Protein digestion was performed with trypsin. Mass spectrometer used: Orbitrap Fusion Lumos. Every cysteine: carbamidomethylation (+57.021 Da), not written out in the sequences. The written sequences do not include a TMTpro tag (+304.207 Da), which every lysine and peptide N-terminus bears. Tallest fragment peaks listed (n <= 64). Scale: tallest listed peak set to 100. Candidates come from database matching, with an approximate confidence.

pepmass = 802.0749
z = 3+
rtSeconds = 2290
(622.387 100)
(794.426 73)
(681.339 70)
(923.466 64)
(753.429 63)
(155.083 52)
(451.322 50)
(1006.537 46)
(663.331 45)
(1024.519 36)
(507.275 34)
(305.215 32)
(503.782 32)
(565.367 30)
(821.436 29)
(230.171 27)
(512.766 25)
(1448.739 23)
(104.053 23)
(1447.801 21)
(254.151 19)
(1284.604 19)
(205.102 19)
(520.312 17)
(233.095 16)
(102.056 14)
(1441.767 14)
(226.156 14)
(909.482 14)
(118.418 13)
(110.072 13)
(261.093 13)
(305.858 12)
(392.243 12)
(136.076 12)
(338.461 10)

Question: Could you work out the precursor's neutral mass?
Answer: Applying (m/z − 1.00728) × 3 yields 2403.203 Da.

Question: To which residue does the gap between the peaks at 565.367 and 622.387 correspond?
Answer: Spacing 57.020 -> glycine (G), residue mass 57.021.

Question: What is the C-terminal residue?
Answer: Lysine [K].

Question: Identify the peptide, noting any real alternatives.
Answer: SDSSLETMENPGVMGNK (confidence 0.99)

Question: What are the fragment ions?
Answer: E immonium = 102.056; M immonium = 104.053; int(PG) = 155.083; int(TM-CO) = 205.102; int(TM) = 233.095; int(PGV) = 254.151; int(ME) = 261.093; cleaved tag = 305.215; b1 = 392.243; y1 = 451.322; b2 = 507.275; y2 = 565.367; y3 = 622.387; b4-H2O = 663.331; b4 = 681.339; y4 = 753.429; b5 = 794.426; b6 = 923.466; b7 = 1024.519; b9 = 1284.604

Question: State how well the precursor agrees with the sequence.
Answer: Referenced to the computed m/z of 802.0708, the error is +5.1 ppm.

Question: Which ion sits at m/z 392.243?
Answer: What appears at m/z 392.243 is b1, namely the first residue (S), charge 1+.